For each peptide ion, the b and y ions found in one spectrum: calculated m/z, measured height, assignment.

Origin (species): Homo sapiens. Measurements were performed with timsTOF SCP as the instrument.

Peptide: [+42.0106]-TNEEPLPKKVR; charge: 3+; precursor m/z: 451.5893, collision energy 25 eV
258.108:18[b2] 265.692:25[y4^2+] 274.187:38[y2] 314.219:34[y5^2+] 370.761:27[y6^2+]
402.282:72[y3] 419.287:71[y7^2+] 483.808:31[y8^2+] 530.377:22[y4] 548.330:30[y9^2+]
589.824:18[b10^2+] 605.351:82[y10^2+] 627.430:100[y5] 740.514:26[y6] 837.567:40[y7]
966.609:19[y8]

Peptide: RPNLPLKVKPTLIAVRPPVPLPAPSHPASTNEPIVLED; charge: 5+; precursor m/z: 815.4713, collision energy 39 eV
263.087:73[y2] 376.171:40[y3] 410.264:67[b7^2+] 459.798:60[b8^2+] 475.240:61[y4]
481.288:41[b4] 523.845:100[b9^2+] 572.372:42[b10^2+] 691.425:57[b6] 735.980:50[b13^2+]
771.498:44[b14^2+] 819.520:38[b7] 918.588:40[b8] 1046.683:41[b9] 1443.881:7[b27^2+]

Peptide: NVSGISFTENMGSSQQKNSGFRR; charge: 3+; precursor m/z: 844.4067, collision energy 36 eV
214.119:54[b2] 301.151:55[b3] 358.172:100[b4] 471.256:47[b5] 558.288:56[b6]
622.342:8[y5] 676.345:82[y12^2+] 736.385:51[y6] 741.865:65[y13^2+] 798.887:38[y14^2+]
806.404:75[b8] 863.408:43[y15^2+] 913.932:58[y16^2+] 987.466:42[y17^2+] 1030.982:43[y18^2+]
1116.035:46[y20^2+] 1159.551:31[y21^2+]

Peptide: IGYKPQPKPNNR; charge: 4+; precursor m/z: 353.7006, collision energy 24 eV
363.206:71[y6^2+] 403.205:35[y3] 500.258:51[y4] 628.353:64[y5] 725.405:11[y6]
853.464:100[y7]

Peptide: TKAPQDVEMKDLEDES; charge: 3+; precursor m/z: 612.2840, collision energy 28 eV
230.150:59[b2] 301.187:76[b3] 321.166:94[b6^2+] 350.119:47[y3] 370.701:86[b7^2+]
398.240:28[b4] 435.222:43[b8^2+] 526.298:64[b5] 548.229:70[y9^2+] 622.303:42[b11^2+]
641.325:47[b6] 678.845:63[b12^2+] 740.394:100[b7] 743.366:13[b13^2+] 800.880:83[b14^2+]
803.351:57[y14^2+] 835.368:70[y7] 865.401:64[b15^2+] 966.408:50[y8] 1095.451:34[y9]

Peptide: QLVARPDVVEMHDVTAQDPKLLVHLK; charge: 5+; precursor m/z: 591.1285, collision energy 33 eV
260.197:33[y2] 333.208:37[b6^2+] 397.256:33[y3] 440.256:24[b8^2+] 474.324:54[y8^2+]
496.324:49[y4] 568.357:52[b5] 595.866:37[y10^2+] 609.408:100[y5] 665.409:17[b6]
688.361:24[b12^2+] 722.492:41[y6] 731.443:32[y13^2+] 850.587:37[y7] 947.640:30[y8]

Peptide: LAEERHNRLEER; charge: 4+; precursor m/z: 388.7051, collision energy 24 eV
304.162:27[y2] 408.720:32[y6^2+] 433.204:23[y3] 477.249:100[y7^2+] 546.288:28[y4]
736.374:20[b6]

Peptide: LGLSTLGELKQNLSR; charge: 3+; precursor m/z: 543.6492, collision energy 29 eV
262.151:27[y2] 284.197:36[b3] 375.235:24[y3] 429.761:26[y7^2+] 489.278:26[y4]
494.283:41[y8^2+] 522.793:66[y9^2+] 570.835:44[b11^2+] 579.336:27[y10^2+] 617.337:100[y5]
629.859:42[y11^2+] 642.382:14[b7] 673.375:71[y12^2+] 729.917:33[y13^2+] 745.432:43[y6]
758.428:44[y14^2+] 858.516:13[y7] 1044.580:25[y9]

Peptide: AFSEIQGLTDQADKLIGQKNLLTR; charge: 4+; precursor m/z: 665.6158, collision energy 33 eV
219.113:65[b2] 306.145:100[b3] 372.740:72[y6^2+] 389.251:99[y3] 435.187:57[b4]
502.335:47[y4] 521.822:69[y9^2+] 548.271:43[b5] 578.364:58[y10^2+] 616.378:51[y5]
642.411:58[y11^2+] 699.925:88[y12^2+] 733.352:43[b7] 735.444:77[y13^2+] 744.473:71[y6]
799.473:39[y14^2+] 856.986:80[y15^2+] 894.462:13[b17^2+] 907.510:84[y16^2+] 929.553:12[y8]
964.052:41[y17^2+] 992.563:82[y18^2+] 1042.637:42[y9] 1056.592:28[y19^2+]